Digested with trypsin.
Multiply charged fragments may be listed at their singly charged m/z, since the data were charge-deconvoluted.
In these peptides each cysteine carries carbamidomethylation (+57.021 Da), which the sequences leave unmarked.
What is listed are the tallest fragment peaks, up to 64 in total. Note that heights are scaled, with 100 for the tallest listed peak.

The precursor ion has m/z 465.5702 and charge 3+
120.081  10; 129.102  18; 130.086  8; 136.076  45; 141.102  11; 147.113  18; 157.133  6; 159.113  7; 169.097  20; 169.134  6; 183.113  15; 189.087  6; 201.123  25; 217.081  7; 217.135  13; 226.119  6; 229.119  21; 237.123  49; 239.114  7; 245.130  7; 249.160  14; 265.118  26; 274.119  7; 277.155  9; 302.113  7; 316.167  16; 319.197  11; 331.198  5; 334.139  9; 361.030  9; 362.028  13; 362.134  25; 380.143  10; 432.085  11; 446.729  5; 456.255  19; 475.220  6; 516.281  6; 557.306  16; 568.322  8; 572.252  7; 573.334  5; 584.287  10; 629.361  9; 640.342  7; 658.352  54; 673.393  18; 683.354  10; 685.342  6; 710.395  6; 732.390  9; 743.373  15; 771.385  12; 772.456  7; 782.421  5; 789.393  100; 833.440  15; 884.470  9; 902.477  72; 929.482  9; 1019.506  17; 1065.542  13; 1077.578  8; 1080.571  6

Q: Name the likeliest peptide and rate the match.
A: LDTYLMTTHTAK
Conf.: high
Also possible: none

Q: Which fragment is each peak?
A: 129.10: y1-18 | 130.09: y1-17 | 136.08: immonium Y | 147.11: y1 | 189.09: internal DT-28 | 201.12: a2 | 217.08: internal DT | 217.14: internal LM-28 | 229.12: b2 | 237.12: internal TY-28 | 239.11: internal TH | 245.13: internal LM | 249.16: internal YL-28 | 265.12: internal TY | 277.16: internal YL | 319.20: y3 | 362.13: internal DTY-18 | 380.14: internal DTY | 456.26: y4 | 475.22: b4-18 | 557.31: y5 | 640.34: y6-18 | 658.35: y6 | 771.39: y7-18 | 789.39: y7 | 884.47: y8-18 | 902.48: y8 | 1065.54: y9